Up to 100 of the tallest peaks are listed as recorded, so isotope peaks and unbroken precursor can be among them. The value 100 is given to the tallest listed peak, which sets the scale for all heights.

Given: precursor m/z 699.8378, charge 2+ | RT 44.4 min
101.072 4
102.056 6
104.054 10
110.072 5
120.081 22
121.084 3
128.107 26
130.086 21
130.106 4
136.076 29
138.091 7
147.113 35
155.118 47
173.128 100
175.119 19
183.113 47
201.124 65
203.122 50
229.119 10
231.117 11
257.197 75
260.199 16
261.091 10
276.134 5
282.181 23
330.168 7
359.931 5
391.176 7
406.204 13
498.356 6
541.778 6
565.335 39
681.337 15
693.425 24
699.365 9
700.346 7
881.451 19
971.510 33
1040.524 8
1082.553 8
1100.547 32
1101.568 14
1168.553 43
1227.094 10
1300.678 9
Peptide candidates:
1. VMESASLFQSGSR (confidence 0.90)
Formula: C58H95N17O21S | Monoisotopic mass: 1397.6609 Da | Cleavages seen: 5 of 12 | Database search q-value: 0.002 | Precursor neutral mass: 1397.661 Da | Stretches of unproven order: V1-M2, E3-A5, S6-L7, F8-Q9, S10-S12
Marked peaks:
mz,ion
101.072,Q immonium
102.056,E immonium
104.054,M immonium
120.081,F immonium
121.084,F immonium iso1
175.119,y1
203.122,a2
231.117,b2
406.204,y4
681.337,y6
881.451,y8
1168.553,y11

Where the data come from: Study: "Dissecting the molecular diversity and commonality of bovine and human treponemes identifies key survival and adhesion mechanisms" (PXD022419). Sample details: material: cell pellet. The proteins underwent trypsin digestion. Acquired on Q Exactive.